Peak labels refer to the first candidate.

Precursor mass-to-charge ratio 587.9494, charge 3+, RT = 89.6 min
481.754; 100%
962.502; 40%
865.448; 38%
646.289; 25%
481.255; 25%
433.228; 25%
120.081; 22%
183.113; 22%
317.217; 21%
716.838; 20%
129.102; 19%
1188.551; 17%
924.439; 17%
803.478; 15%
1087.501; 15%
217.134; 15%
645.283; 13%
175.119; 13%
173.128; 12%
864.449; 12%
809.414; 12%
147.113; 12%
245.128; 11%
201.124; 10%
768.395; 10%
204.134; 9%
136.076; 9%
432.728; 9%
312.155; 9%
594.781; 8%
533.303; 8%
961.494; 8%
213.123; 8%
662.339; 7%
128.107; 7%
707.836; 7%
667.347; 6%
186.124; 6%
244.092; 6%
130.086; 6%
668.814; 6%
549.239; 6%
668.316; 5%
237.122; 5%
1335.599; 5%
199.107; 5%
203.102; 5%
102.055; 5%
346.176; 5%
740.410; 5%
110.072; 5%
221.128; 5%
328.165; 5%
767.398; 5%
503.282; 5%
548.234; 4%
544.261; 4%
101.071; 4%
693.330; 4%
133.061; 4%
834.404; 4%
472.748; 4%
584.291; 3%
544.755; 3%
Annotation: 102.055 -> imm E; 120.081 -> imm F; 136.076 -> imm Y; 173.128 -> a2; 175.119 -> y1; 183.113 -> b2-H2O; 201.124 -> b2; 312.155 -> b3-H2O; 328.165 -> internal PFT-H2O; 346.176 -> internal PFT; 533.303 -> y4; 544.261 -> y8++; 594.781 -> y9++; 662.339 -> y5; 668.316 -> y10++; 668.814 -> y10++ M+1; 707.836 -> y11-H2O++; 716.838 -> y11++; 809.414 -> y6; 924.439 -> y7; 1087.501 -> y8; 1188.551 -> y9
Interpretation: VTEPFTYDFEETKR
Estimated probability: 99%
Modifications: none
Theoretical neutral mass: 1760.8257 Da
Precursor mass error: +0.4 ppm
Matched intensity: 31%
Organism: Mus musculus
Residues whose order the peaks leave open: V1-T2, E11-K13

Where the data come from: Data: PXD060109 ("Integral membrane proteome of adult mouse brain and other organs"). Sample source (organism): Mus musculus. Sample details: genotype: wild type; material: spleen; extract: integral membrane fraction (carbonate-extracted); time: adult. The enzyme used for digestion was trypsin.